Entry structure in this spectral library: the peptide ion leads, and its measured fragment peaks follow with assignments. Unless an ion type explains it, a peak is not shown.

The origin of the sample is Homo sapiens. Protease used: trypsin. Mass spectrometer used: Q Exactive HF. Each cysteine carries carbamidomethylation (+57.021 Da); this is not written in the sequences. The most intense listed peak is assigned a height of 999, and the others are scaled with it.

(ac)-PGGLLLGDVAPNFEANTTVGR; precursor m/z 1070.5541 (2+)
(169.10,82) = a2,(171.11,144) = GL internal,(175.12,158) = y1,(199.18,143) = LL-CO internal,(201.12,146) = TV internal,(212.10,190) = PN internal,(227.18,81) = LL internal,(232.14,118) = y2,(254.11,507) = b3,(283.14,135) = APN internal
(286.14,132) = LGD internal,(339.20,210) = a4,(341.22,76) = GGLL internal,(349.19,172) = b4-H2O,(367.20,999) = b4,(452.29,119) = a5,(462.27,132) = b5-H2O,(480.28,886) = b5,(593.37,284) = b6,(650.38,89) = b7
(765.41,287) = b8,(847.43,95) = y8,(864.49,94) = b9,(1205.59,888) = y11,(1276.63,575) = y12,(1375.70,180) = y13,(1490.74,155) = y14,(1547.75,632) = y15,(1660.82,262) = y16
Confidence: confident, 99%